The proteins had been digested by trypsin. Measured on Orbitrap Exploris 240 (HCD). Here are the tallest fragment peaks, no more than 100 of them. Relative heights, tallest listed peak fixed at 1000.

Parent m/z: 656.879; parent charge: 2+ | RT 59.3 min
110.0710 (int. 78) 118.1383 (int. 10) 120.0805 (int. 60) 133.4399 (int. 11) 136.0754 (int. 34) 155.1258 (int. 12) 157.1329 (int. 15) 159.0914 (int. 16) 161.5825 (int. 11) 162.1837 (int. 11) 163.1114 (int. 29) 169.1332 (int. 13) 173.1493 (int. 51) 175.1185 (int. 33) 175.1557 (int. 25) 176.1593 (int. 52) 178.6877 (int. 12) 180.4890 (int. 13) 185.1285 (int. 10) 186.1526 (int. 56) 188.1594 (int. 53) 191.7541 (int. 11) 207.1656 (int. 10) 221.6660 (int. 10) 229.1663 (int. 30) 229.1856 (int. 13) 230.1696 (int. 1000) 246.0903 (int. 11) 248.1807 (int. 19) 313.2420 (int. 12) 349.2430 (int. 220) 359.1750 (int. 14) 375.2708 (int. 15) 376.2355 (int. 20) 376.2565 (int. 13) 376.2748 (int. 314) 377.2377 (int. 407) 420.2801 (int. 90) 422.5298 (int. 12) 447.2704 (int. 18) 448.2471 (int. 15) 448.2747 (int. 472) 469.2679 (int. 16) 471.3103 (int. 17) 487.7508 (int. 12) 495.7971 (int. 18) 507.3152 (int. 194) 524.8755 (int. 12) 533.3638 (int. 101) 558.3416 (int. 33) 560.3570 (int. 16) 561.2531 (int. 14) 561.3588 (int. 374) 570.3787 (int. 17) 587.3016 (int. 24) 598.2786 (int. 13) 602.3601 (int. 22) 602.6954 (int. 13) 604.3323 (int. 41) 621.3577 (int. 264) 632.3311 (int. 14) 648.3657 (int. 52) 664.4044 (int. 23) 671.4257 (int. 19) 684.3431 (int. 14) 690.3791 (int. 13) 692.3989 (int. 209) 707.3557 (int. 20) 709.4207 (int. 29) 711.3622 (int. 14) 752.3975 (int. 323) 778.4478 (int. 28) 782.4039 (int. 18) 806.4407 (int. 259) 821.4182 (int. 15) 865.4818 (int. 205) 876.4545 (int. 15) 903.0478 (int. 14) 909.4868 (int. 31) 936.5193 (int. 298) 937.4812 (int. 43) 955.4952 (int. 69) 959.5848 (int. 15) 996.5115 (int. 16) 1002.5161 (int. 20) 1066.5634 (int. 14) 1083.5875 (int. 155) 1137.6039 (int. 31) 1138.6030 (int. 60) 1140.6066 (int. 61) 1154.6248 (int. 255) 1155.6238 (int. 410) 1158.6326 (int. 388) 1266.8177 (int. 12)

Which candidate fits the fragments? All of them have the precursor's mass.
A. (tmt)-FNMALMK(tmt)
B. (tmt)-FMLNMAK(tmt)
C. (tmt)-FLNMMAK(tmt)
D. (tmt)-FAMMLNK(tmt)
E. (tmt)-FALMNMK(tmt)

E, i.e. (tmt)-FALMNMK(tmt).

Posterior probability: 99%
Marked peaks:
230.1696 intact tag
448.2747 b2
377.2377 b1
561.3588 b3
752.3975 y4
376.2748 y1
936.5193 y6
621.3577 y3
806.4407 b5
349.2430 a1
692.3989 b4
865.4818 y5
507.3152 y2
533.3638 a3
420.2801 a2
120.0805 imm. F
648.3657 p-17^2+
937.4812 b6
604.3323 y3-17
909.4868 a6
778.4478 a5
664.4044 a4
157.1329 internal AL-28
359.1750 internal LMN
246.0903 internal MN
185.1285 internal AL